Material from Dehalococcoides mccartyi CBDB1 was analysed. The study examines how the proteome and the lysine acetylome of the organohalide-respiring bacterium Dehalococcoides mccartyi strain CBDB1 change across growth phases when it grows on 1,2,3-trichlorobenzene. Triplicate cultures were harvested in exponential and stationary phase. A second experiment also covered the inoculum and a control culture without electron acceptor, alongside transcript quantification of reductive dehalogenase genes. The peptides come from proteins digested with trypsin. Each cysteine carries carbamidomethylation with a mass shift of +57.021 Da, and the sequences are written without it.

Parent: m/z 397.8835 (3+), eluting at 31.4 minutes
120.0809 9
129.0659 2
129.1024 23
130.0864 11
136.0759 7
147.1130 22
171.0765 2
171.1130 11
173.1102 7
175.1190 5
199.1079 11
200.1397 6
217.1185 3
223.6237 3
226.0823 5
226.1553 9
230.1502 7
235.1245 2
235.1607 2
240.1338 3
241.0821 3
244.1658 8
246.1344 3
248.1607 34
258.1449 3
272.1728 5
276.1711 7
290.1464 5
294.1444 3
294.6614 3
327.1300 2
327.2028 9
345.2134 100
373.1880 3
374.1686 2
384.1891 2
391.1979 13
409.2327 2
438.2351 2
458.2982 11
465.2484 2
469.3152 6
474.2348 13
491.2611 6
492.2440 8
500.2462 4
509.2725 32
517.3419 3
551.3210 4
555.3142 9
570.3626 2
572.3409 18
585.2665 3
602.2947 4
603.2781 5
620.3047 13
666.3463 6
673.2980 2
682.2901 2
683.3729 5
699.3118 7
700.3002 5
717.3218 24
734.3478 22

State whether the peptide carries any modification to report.
No modification to report.

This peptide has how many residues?
10 residues.

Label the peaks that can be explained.
* 147.1130 = y1 +K
* 248.1607 = y2 +T
* 345.2134 = y3 +P
* 173.1102 = y3(2+)
* 458.2982 = y4 +L
* 572.3409 = y5 +N
* 276.1711 = b2 +KF
* 391.1979 = b3 +D
* 492.2440 = b4 +T
* 620.3047 = b5 +Q
* 734.3478 = b6 +N
* 129.1024 = y1-18
* 130.0864 = y1-17
* 230.1502 = y2-18
* 327.2028 = y3-18
* 555.3142 = y5-17
* 683.3729 = y6-17
* 373.1880 = b3-18
* 374.1686 = b3-17
* 474.2348 = b4-18
* 602.2947 = b5-18
* 603.2781 = b5-17
* 717.3218 = b6-17
* 171.1130 = int PT-28
* 199.1079 = int PT
* 120.0809 = immonium F

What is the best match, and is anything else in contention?
KFDTQNLPTK
Confidence: 0.99

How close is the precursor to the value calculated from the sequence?
The error is -0.7 ppm relative to the theoretical m/z of 397.8838.

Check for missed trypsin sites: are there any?
Total missed: 1 (after K1).

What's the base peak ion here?
m/z: 345.2134 | Ion: y3 | Description: the last 3 residues (PTK), charge 1+